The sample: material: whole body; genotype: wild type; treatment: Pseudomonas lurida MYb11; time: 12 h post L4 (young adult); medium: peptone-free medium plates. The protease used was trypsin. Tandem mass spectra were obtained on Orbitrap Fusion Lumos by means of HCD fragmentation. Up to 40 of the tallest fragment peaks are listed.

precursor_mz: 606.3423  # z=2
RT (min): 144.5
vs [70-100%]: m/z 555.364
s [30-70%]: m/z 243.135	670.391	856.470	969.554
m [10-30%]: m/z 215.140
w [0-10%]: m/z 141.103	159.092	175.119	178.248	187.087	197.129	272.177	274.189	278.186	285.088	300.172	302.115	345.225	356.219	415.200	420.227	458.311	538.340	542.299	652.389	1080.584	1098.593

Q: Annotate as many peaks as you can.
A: y(1) = 175.119 | y(2) = 274.189 | y(3) = 345.225 | y(4) = 458.311 | y(5) = 555.364 | y(5)^2+ = 278.186 | y(6) = 670.391 | y(7) = 856.470 | y(8) = 969.554 | y(9) = 1098.593 | b(2) = 243.135 | b(3) = 356.219 | b(4) = 542.299 | y(5)-17 = 538.340 | y(7)-17^2+ = 420.227 | y(9)-18 = 1080.584 | a(2) = 215.140 | int IW-28 = 272.177 | int IW = 300.172 | int WD = 302.115 | int IWD = 415.200 | immonium W = 159.092

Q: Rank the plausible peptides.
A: LEIWDPLAVR
Conf.: 99%

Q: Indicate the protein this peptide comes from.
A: T-complex protein 1 subunit gamma (cct-3, Q9N4J8), residues 496 to 505.

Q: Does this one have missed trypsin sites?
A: None present.